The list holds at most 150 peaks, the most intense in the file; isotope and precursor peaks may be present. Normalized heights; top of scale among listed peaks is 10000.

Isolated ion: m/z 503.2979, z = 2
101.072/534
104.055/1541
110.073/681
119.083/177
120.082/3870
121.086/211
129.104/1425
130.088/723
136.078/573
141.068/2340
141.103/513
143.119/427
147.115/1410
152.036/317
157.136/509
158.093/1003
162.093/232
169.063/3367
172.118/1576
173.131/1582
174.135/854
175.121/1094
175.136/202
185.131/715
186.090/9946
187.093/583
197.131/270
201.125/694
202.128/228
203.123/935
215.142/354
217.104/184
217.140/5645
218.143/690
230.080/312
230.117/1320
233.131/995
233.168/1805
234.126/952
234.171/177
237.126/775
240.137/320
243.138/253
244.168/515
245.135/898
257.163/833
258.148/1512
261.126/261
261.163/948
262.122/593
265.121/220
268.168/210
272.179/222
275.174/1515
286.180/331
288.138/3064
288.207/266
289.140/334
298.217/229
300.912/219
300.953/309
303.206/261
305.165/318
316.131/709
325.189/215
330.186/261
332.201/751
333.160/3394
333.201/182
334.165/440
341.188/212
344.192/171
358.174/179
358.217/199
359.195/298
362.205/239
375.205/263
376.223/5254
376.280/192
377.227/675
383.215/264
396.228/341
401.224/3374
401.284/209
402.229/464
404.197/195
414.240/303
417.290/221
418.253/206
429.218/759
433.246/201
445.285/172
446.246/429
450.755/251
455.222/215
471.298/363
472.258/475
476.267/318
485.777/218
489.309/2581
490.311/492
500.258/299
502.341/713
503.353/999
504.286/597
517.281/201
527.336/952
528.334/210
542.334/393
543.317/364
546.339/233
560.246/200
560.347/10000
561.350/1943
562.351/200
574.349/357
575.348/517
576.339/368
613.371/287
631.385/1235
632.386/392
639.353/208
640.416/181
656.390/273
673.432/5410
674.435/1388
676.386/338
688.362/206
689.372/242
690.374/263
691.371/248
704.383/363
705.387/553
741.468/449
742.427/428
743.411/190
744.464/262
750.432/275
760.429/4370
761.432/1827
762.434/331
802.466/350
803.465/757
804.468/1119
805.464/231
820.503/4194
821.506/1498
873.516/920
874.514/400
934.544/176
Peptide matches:
  ANFLAITQK - very high, 99%
PTMs: none | Error: +15.7 ppm | Bonds covered: 8 of 8 | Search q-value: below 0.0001 | Residues the ladder does not order: none
Fragment assignments:
imm Q 101.072
imm F 120.082
imm F M+1 121.086
y1-H2O 129.104
y1-NH3 130.088
y1 147.115
internal-LA-CO 157.136
a2 158.093
b2-NH3 169.063
internal-LA 185.131
b2 186.090
b2 M+1 187.093
internal-IT-H2O 197.131
internal-IT 215.142
internal-TQ 230.117
internal-FL-CO 233.168
internal-NF-CO 234.126
internal-FL-CO M+1 234.171
y2-H2O 257.163
y2-NH3 258.148
internal-FL 261.163
internal-NF 262.122
internal-AIT-H2O 268.168
y2 275.174
internal-AIT 286.180
internal-LAI 298.217
a3 305.165
b3-NH3 316.131
internal-FLA 332.201
b3 333.160
internal-FLA M+1 333.201
b3 M+1 334.165
y3-H2O 358.217
y3-NH3 359.195
internal-NFL 375.205
y3 376.223
y3 M+1 377.227
internal-AITQ 414.240
a4 418.253
b4-NH3 429.218
internal-FLAI 445.285
b4 446.246
y4-H2O 471.298
y4 489.309
y4 M+1 490.311
b5-NH3 500.258
b5 517.281
y5-H2O 542.334
y5-NH3 543.317
y5 560.347
y5 M+1 561.350
y5 M+2 562.351
y6 673.432
y6 M+1 674.435
y7 820.503
y7 M+1 821.506
y8 934.544

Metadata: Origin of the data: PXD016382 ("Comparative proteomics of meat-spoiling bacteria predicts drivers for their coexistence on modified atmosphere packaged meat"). Proteolysis was carried out with trypsin. Fragmentation by HCD; spectra measured on Q Exactive HF-X.